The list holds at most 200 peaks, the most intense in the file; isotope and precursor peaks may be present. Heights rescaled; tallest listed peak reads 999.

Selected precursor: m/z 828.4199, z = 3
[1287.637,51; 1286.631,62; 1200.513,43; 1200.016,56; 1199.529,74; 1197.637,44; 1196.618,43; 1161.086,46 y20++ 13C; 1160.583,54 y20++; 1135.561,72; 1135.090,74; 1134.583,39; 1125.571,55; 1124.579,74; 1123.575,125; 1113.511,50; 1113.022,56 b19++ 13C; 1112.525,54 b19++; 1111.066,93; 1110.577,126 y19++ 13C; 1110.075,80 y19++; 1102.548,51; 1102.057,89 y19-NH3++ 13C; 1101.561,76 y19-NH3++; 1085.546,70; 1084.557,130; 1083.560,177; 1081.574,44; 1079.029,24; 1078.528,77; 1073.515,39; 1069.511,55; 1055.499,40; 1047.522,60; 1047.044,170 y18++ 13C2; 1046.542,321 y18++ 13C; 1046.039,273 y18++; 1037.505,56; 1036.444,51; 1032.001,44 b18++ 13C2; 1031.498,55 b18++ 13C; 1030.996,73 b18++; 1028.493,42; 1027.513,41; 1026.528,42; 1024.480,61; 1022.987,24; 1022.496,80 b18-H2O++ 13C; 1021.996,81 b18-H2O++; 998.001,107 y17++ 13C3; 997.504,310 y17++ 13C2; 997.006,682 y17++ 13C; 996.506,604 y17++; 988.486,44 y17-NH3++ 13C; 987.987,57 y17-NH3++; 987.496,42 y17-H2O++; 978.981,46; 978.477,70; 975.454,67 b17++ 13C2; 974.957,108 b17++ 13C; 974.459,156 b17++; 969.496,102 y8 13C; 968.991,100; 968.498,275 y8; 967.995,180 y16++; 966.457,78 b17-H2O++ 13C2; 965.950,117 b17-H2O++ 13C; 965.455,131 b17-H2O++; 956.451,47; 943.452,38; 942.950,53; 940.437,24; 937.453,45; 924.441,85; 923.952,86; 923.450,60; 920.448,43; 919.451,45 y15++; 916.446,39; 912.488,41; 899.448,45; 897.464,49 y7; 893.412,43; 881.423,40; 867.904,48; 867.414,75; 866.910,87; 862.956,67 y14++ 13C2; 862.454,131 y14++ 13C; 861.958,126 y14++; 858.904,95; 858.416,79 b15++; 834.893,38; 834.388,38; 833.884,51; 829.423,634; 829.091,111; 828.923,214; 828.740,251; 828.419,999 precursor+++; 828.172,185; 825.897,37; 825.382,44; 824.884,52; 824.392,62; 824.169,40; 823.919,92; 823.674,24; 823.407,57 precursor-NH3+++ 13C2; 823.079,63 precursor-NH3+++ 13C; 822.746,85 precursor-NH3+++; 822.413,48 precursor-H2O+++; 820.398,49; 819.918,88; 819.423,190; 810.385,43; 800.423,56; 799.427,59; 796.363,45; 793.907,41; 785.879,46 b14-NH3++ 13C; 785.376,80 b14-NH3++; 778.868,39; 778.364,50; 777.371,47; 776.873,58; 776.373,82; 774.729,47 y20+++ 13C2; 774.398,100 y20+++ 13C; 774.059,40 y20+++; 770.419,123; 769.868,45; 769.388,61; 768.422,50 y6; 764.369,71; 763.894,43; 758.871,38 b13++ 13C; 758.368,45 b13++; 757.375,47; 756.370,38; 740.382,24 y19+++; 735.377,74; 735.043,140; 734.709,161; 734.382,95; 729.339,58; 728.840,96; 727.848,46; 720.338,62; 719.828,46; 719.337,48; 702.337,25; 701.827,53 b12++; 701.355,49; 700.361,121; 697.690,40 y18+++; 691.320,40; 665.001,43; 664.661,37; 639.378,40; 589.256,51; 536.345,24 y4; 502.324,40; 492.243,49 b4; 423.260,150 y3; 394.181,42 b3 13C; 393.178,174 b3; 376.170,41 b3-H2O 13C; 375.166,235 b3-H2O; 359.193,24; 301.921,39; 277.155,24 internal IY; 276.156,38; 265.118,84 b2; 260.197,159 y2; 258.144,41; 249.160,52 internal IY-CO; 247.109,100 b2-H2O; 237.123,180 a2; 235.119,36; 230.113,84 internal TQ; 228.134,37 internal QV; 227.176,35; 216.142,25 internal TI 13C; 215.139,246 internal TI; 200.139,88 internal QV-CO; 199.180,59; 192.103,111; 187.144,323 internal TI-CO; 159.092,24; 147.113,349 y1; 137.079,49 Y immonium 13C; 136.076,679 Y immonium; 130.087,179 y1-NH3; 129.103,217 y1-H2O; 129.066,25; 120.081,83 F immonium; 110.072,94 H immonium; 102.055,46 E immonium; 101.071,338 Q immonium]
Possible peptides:
1. YTQVGPDHNRSFIAEMTIYIK, 0.99
Modifications: none; Calculated monoisotopic mass: 2482.2315 Da; Mass error: +2.6 ppm; Bonds covered: 15 of 20; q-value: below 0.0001; Measured neutral mass: 2482.238 Da

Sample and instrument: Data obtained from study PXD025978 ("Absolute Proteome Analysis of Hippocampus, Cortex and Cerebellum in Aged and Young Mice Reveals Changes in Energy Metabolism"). The sample comes from Mus musculus. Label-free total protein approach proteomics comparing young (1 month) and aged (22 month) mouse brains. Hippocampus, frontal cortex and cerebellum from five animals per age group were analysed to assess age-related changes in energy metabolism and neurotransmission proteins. Sample conditions: strain: C57BL/10J; extract: SDS lysate, MED FASP LysC and trypsin digest. Peptides were produced with trypsin as the protease. Which instrument and fragmentation? Q Exactive HF and HCD.